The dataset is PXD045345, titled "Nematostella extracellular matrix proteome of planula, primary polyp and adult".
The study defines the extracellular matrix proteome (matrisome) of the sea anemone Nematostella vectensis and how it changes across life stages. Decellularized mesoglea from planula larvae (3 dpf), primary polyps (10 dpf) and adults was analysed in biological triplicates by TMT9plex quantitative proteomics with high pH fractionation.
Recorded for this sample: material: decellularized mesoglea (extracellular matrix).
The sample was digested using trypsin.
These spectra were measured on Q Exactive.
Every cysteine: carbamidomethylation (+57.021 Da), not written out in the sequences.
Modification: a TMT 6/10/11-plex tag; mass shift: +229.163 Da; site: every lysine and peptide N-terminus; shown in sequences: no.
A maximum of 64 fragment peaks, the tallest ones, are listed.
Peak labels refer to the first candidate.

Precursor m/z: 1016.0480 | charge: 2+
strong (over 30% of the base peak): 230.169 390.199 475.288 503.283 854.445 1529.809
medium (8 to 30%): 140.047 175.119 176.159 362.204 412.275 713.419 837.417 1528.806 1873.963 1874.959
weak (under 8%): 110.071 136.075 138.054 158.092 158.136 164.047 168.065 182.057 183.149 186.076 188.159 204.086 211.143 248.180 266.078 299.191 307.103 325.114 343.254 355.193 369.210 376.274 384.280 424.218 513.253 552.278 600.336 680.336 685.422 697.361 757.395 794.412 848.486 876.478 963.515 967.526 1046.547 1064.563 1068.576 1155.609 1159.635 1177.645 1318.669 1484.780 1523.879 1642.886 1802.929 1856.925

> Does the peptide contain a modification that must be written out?
No.

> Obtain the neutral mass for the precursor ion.
Neutral mass = 2 × (m/z − 1.00728) = 2030.081 Da.

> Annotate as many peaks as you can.
175.119: y1
757.395: y6
854.445: y7
967.526: y8
1068.576: y9
1155.609: y10
1318.669: y11
1528.806: y13
390.199: b1
503.283: b2
600.336: b3
713.419: b4
876.478: b5
963.515: b6
1064.563: b7
1177.645: b8
158.092: y1-17
837.417: y7-17
1046.547: b7-18
1159.635: b8-18
362.204: a1
475.288: a2
685.422: a4
848.486: a5
183.149: int. IP-28
211.143: int. IP
424.218: int. PPTQ
552.278: int. PPTQQ
680.336: int. PPTQQQ
136.075: imm. Y
230.169: whole tag

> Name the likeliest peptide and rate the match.
CIPLYSTLPPTQQQR (prob. 99%)

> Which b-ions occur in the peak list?
b1, b2, b3, b4, b5, b6, b7 and b8.

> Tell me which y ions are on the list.
y1, y6, y7, y8, y9, y10, y11 and y13.